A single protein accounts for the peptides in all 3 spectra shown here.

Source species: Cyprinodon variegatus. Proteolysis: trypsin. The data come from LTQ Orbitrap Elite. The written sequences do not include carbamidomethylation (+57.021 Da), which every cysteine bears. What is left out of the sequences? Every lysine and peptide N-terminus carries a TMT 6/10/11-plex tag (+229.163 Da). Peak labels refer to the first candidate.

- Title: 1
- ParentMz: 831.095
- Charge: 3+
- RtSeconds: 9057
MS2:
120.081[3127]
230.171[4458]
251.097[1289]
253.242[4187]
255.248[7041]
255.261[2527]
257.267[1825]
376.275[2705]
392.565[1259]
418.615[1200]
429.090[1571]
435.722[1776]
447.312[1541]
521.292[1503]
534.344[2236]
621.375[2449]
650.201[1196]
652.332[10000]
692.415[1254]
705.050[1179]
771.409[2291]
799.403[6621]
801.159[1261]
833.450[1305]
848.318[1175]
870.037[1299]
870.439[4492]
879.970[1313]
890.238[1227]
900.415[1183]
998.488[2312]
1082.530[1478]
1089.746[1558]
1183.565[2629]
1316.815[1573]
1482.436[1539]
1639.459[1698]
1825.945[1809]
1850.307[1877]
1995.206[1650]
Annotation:
mz,ion
376.275,y_1 +K
447.312,y_2 +A
534.344,y_3 +S
621.375,y_4 +S
692.415,y_5 +A
1082.530,y_8 +TCE
521.292,b_3 +FSG
652.332,b_4 +M
799.403,b_5 +F
870.439,b_6 +A
998.488,b_7 +Q
1183.565,b_9 +GQ
771.409,a_5
120.081,imm(F)
230.171,whole tag
Plausible peptides:
1. FSGMFAQGQLLTCEASSAK	99%

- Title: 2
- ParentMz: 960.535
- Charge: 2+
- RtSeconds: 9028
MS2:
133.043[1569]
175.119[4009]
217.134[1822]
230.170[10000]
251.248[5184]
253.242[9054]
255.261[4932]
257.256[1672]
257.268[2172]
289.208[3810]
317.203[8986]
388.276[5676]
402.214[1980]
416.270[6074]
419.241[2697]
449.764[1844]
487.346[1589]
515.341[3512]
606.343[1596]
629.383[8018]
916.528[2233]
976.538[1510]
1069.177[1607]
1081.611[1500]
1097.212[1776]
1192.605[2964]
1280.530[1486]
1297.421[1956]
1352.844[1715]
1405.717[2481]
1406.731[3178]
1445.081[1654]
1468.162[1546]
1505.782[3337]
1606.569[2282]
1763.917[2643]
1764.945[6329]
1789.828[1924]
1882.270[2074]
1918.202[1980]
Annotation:
mz,ion
175.119,y_1 +R
419.241,y_3 +PF
1192.605,y_10
1405.717,y_12 +NV
317.203,b_1 +S
416.270,b_2 +V
515.341,b_3 +V
629.383,b_4 +N
916.528,b_7 +VTS
402.214,y_3-NH3
289.208,a_1
388.276,a_2
487.346,a_3
133.043,imm(C(cam))
230.170,whole tag
1406.731,y_12 isotope
Plausible peptides:
1. SVVNVTSLCALQPFR	99%

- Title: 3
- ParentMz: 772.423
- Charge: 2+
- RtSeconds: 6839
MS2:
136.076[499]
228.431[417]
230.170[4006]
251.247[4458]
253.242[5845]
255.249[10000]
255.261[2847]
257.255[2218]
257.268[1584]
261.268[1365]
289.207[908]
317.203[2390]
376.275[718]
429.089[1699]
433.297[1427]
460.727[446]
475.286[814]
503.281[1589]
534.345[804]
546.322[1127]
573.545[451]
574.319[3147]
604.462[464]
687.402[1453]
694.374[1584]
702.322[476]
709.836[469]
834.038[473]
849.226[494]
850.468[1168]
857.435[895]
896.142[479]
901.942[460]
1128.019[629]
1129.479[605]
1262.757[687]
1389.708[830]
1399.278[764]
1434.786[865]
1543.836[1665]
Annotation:
mz,ion
376.275,y_1 +K
433.297,y_2 +G
534.345,y_3 +T
694.374,y_4 +C
857.435,y_5 +Y
317.203,b_1 +S
503.281,b_2 +W
574.319,b_3 +A
687.402,b_4 +L
850.468,b_5 +Y
289.207,a_1
475.286,a_2
546.322,a_3
1543.836,p
136.076,imm(Y)
230.170,whole tag
Plausible peptides:
1. SWALYCTGK	99%

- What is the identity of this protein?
  Sepiapterin reductase (A0A3Q2CKN0).

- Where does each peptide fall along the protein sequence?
  SVVNVTSLCALQPFR (155-169), SWALYCTGK (170-178), FSGMFAQGQLLTCEASSAK (226-244).

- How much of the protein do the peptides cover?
  Residue count: 43 covered of 265 total (16%).